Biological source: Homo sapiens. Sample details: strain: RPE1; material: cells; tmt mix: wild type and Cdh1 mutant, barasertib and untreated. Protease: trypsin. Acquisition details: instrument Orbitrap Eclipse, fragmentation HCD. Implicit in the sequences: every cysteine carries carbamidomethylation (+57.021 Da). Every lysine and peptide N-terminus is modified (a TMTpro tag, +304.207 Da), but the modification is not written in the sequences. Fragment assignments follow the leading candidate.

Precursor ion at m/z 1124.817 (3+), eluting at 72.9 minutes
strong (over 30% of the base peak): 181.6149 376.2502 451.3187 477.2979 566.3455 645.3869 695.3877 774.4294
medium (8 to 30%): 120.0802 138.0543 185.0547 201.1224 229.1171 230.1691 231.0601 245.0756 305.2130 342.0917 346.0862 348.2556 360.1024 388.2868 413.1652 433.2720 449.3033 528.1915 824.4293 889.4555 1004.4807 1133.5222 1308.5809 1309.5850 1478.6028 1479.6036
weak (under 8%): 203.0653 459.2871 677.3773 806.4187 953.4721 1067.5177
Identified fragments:
- y1+ +K, 451.3187
- y2+ +D, 566.3455
- y3+ +E, 695.3877
- y4+ +E, 824.4293
- y5+ +E, 953.4721
- y6+ +N, 1067.5177
- b1+ +A, 376.2502
- b2+ +T, 477.2979
- b4+ +PA, 645.3869
- b5+ +E, 774.4294
- b6+ +D, 889.4555
- b7+ +D, 1004.4807
- b8+ +E, 1133.5222
- b11+ +DDD, 1478.6028
- y3-H2O+, 677.3773
- y4-H2O+, 806.4187
- y9-H3PO4+, 1308.5809
- b2-H2O+, 459.2871
- a1+, 348.2556
- a2+, 449.3033
- int. DI-CO, 201.1224
- int. DD-CO, 203.0653
- int. DI, 229.1171
- int. DD, 231.0601
- int. ED, 245.0756
- int. EDD-H2O, 342.0917
- int. DDD, 346.0862
- int. EDD, 360.1024
- int. PAED, 413.1652
- int. PAEDD, 528.1915
- immonium F, 120.0802
- whole tag, 305.2130
- y9-H3PO4+ isotope, 1309.5850
- b11+ isotope, 1479.6036
Assignment: ATPAEDDEDDDIDLFGS(+79.97)DNEEEDK
Probability correct: 0.99
Other candidates: none close
PTMs: phosphorylation on S17
Chemical formula: C124[13C]14H209N28[15N]4O63P
Share of listed intensity explained: 88%
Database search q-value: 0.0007
Organism: Homo sapiens
Measured neutral mass: 3371.429 Da
Termini: one end was not made by the enzyme
Order not shown by the fragments: P3-A4, I12-D18